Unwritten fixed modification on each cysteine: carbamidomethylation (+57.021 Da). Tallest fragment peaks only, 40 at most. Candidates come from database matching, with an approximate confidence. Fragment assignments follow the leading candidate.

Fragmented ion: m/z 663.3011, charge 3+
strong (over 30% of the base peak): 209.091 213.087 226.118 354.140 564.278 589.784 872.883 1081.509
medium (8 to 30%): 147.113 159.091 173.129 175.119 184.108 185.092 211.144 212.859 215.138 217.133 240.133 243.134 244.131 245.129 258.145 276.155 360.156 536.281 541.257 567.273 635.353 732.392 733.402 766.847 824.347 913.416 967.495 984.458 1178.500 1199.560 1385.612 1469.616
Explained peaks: 147.113 = y1 +K, 276.155 = y2 +E, 567.273 = y4 +YQ, 1385.612 = y10, 766.847 = y11(2+) +F, 824.347 = y12(2+) +D, 872.883 = y13(2+) +P, 244.131 = b2 +DK, 258.145 = y2-18, 226.118 = b2-18, 360.156 = int. PDF, 159.091 = Imm-W
Proposed sequence: DKPDFWMTREDYQEK - confident
Mods: none | Formula: C88H126N22O29S | Monoisotopic mass: 1986.8782 Da | Mass error: +1.7 ppm | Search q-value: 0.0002 | Residues the ladder does not order: D1-K2, W6-D11, Y12-Q13

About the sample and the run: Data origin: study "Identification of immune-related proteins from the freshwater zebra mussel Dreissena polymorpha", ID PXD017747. The sample was taken from Dreissena polymorpha. The protein sample was treated with trypsin for digestion. Measured on Q Exactive HF.